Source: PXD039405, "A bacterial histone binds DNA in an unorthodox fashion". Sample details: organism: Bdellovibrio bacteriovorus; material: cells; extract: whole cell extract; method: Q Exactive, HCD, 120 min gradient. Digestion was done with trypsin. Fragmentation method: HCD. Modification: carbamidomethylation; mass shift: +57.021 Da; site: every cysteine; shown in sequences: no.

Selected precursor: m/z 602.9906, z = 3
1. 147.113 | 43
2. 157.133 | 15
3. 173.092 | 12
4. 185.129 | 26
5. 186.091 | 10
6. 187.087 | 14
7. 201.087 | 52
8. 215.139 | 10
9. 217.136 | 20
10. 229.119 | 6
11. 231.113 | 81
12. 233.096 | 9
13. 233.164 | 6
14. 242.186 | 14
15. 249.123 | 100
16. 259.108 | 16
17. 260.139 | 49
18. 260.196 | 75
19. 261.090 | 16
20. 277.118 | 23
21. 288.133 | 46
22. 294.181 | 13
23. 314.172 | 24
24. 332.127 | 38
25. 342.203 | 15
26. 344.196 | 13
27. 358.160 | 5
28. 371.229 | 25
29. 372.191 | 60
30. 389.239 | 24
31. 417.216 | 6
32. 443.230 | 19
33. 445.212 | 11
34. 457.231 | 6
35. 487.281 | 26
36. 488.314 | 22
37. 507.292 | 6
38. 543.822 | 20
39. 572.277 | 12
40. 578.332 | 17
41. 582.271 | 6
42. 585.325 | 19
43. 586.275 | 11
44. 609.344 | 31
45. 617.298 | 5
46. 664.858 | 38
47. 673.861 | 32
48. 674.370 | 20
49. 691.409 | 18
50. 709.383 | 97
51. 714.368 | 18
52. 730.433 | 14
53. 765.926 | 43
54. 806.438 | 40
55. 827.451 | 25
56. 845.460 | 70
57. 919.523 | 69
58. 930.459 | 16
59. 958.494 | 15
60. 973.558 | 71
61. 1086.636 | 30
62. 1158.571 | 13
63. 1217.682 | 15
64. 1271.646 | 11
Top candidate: EFLAEMIKDELVEIK [99%]
Mods: none; Formula: C82H135N17O26S; Precursor error: +0.8 ppm; Share of listed intensity explained: 66%; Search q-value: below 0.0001; Source protein: Coproporphyrinogen-III oxidase (B9G79_02220, A0A1Z3N4Q5); Order not fixed by the main ion series: E1-F2, E10-V12
Marked peaks: {"147.113": "y1", "157.133": "internal LA-CO", "173.092": "internal AE-CO", "185.129": "internal LA", "201.087": "internal AE", "229.119": "internal VE", "233.096": "internal EM-CO", "242.186": "y2-H2O", "249.123": "a2", "259.108": "b2-H2O", "260.196": "y2", "261.090": "internal EM", "277.118": "b2", "314.172": "internal LAE", "332.127": "internal AEM", "342.203": "internal ELV", "358.160": "internal DEL", "371.229": "y3-H2O", "372.191": "b3-H2O", "389.239": "y3", "443.230": "b4-H2O", "445.212": "internal LAEM", "457.231": "internal DELV", "487.281": "y8++", "543.822": "y9++", "609.344": "y10++", "664.858": "y11-H2O++", "673.861": "y11++", "709.383": "y12++", "730.433": "y6", "765.926": "y13++", "827.451": "y7-H2O", "845.460": "y7", "973.558": "y8", "1086.636": "y9", "1217.682": "y10"}
Likely interfering peptide: TWLDLAGGVFK (2+, m/z 603.83): b2 288.133, y2 294.181, y5 507.292, y6 578.332, y7 691.409, y8 806.438, y9 919.523